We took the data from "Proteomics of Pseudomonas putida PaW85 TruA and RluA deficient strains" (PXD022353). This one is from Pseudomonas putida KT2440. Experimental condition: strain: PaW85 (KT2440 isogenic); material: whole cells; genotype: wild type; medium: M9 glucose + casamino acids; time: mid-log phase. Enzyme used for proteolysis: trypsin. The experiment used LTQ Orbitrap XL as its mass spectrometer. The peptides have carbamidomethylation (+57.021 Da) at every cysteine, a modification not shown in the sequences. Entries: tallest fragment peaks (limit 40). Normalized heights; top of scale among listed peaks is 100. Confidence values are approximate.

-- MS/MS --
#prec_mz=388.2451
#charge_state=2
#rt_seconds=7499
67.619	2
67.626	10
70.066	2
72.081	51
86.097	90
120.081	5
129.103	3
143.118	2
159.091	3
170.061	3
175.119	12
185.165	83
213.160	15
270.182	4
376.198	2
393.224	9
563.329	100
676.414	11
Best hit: VIGIFAR
Confidence: 99%
Other candidates: none close
Modifications: none | Elemental formula: C37H62N10O8 | Calculated monoisotopic mass: 774.4752 Da | Intensity explained: 94% | Bonds covered: 5 of 6 | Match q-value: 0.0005 | From protein: N-acetylmuramate/N-acetylglucosamine kinase (amgK, Q88QT3) | Position in protein: 286-292 | Species: Pseudomonas putida | Order taken from the database: F5-A6
Assignments: [(72.08, "V immonium"), (86.10, "L/I immonium"), (120.08, "F immonium"), (175.12, "y(1)"), (185.17, "a(2)"), (213.16, "b(2)"), (270.18, "b(3)"), (376.20, "y(3)-NH3"), (393.22, "y(3)"), (563.33, "y(5)"), (676.41, "y(6)")]